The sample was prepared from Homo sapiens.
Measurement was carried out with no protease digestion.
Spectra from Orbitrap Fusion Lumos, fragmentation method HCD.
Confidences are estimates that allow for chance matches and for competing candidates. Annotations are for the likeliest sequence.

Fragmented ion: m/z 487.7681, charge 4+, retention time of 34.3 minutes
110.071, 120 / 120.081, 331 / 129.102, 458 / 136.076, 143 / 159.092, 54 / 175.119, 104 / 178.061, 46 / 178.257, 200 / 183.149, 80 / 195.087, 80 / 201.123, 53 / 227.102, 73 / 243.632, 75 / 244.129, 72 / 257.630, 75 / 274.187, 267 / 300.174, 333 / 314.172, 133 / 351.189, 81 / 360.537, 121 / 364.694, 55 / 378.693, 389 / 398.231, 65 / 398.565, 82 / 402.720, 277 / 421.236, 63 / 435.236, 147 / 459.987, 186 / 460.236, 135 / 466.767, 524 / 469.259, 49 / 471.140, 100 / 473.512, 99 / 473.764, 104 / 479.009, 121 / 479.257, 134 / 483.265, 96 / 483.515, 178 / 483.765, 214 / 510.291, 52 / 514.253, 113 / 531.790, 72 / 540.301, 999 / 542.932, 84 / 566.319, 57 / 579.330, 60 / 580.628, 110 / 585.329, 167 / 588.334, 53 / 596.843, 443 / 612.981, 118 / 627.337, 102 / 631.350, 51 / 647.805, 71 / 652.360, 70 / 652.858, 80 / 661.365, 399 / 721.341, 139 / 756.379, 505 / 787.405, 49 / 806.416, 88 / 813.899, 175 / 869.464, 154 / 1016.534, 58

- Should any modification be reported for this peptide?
  The answer is no.

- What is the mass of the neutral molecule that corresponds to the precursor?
  1947.043 Da, where the mass equals 4 times (m/z − 1.00728).

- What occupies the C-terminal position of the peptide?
  Residue: arginine (R).

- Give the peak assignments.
  - 175.12: y1
- 274.19: y2
- 402.72: y7²⁺
- 466.77: y8²⁺
- 540.30: y9²⁺
- 360.54: y9³⁺
- 596.84: y10²⁺
- 398.23: y10³⁺
- 661.37: y11²⁺
- 585.33: y14³⁺
- 473.51: y15⁴⁺
- 195.09: b2
- 351.19: b3
- 514.25: b4
- 257.63: b4²⁺
- 627.34: b5
- 314.17: b5²⁺
- 756.38: b6
- 378.69: b6²⁺
- 869.46: b7
- 435.24: b7²⁺
- 1016.53: b8
- 787.41: y7-NH3
- 531.79: y9-NH3²⁺
- 588.33: y10-NH3²⁺
- 652.36: y11-H2O²⁺
- 652.86: y11-NH3²⁺
- 483.27: precursor-H2O⁴⁺
- 483.52: precursor-NH3⁴⁺
- 110.07: Imm-H
- 120.08: Imm-F
- 136.08: Imm-Y
- 398.57: y10³⁺ 13C
- 473.76: y15⁴⁺ 13C
- 483.77: precursor-NH3⁴⁺ 13C

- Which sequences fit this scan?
  GHRYIEIFKSSRAEVR
Posterior probability: 99%